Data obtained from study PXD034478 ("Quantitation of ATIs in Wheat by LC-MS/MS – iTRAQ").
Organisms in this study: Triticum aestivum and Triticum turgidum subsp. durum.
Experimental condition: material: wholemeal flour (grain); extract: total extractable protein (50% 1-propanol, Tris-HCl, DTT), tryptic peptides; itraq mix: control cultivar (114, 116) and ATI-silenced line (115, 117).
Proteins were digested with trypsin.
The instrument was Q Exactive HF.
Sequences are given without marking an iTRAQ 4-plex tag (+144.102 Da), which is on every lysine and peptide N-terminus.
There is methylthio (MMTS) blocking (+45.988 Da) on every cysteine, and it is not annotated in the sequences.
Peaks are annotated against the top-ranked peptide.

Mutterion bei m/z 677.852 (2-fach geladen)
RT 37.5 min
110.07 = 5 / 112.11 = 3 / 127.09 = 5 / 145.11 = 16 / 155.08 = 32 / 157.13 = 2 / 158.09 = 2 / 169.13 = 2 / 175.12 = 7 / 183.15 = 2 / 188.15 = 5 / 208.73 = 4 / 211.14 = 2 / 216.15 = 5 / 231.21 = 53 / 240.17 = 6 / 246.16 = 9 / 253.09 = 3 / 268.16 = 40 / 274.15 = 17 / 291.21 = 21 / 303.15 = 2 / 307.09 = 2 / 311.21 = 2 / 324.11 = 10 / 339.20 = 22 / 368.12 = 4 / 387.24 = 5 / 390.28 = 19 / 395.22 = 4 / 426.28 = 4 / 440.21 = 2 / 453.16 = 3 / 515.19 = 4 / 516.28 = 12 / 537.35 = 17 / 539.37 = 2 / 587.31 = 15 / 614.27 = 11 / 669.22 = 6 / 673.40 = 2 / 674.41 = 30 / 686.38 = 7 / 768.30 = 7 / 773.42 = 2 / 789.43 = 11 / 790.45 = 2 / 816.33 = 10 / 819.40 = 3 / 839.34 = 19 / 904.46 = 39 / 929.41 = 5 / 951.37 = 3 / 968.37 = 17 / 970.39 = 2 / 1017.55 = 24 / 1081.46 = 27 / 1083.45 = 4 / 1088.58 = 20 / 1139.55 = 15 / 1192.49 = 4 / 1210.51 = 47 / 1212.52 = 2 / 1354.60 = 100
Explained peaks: [(291.21, "y1"), (440.21, "y2"), (614.27, "y4"), (816.33, "y6"), (929.41, "y7"), (1139.55, "y9"), (216.15, "b1"), (426.28, "b3"), (539.37, "b4"), (188.15, "a1"), (145.11, "cleaved tag")]
First choice: APILSDSSCK (confidence 90%)
PTMs: only the fixed ones; Calculated mass: 1353.6876 Da; Matched intensity: 12%; Backbone bonds with an ion: 6 of 9; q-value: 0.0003; Protein: Serine protease 1 (PRSS1, P00760); Residues: 163-172; Observed mass: 1353.689 Da
Looks chimeric with: ELEAVSEECR, 2+, precursor 677.81. Ions: y1 175.12, y2 324.11, b2 387.24, y3 453.16, b3 516.28, b4 587.31, b5 686.38, y6 768.30, b6 773.42, y7 839.34, y8 968.37, y9 1081.46